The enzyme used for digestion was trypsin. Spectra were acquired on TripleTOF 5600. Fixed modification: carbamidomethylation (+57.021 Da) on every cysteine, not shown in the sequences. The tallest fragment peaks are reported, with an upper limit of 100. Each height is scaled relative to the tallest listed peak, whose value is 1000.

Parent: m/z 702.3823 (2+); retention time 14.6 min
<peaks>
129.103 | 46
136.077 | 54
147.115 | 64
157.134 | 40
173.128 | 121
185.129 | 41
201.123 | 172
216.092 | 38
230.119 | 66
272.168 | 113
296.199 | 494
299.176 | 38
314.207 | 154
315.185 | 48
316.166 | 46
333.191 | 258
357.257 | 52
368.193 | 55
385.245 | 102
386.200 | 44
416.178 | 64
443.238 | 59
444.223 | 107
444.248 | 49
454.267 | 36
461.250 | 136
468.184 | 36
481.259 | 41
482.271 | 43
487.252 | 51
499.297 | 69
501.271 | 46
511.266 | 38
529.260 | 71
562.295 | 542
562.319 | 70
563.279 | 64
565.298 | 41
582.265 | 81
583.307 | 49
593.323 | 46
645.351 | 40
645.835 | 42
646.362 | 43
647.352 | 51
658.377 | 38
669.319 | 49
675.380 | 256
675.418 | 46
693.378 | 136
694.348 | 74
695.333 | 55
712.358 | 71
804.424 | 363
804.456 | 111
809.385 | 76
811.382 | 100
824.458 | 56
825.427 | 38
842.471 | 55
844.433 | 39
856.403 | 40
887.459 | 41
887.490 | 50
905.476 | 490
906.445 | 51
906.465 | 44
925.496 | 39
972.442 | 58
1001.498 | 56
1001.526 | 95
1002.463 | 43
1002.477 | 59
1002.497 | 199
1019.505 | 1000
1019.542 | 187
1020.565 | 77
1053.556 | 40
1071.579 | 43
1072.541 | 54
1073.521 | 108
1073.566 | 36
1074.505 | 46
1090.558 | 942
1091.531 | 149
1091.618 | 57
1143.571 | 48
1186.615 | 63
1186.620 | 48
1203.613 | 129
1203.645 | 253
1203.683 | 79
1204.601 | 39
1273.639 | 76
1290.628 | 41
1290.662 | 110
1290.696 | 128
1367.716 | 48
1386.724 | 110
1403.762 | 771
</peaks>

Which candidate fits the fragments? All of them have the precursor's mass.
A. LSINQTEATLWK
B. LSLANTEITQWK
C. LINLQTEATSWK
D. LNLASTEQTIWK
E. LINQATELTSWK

B, peptide LSLANTEITQWK.

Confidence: 0.99
Explained peaks: y1+ = 147.115, y2+ = 333.191, y3+ = 461.250, y4+ = 562.295, y5+ = 675.380, y6+ = 804.424, y7+ = 905.476, y8+ = 1019.505, y9+ = 1090.558, y10+ = 1203.645, y11+ = 1290.662, y11++ = 645.835, b2+ = 201.123, b3+ = 314.207, b4+ = 385.245, b5+ = 499.297, b8+ = 842.471, b10+ = 1071.579, y1-H2O+ = 129.103, y2-NH3+ = 316.166, y3-H2O+ = 443.238, y3-NH3+ = 444.223, y7-H2O+ = 887.459, y8-H2O+ = 1001.498, y8-NH3+ = 1002.497, y9-H2O+ = 1072.541, y9-NH3+ = 1073.521, y10-NH3+ = 1186.615, y10-H2O++ = 593.323, y11-NH3+ = 1273.639, b3-H2O+ = 296.199, b6-NH3+ = 583.307, b7-NH3+ = 712.358, b8-H2O+ = 824.458, b8-NH3+ = 825.427, b9-H2O+ = 925.496, b10-H2O+ = 1053.556, a2+ = 173.128, parent-H2O++ = 693.378, int(LA-CO) = 157.134, int(LA) = 185.129, int(SLAN) = 386.200, int(ANTE) = 416.178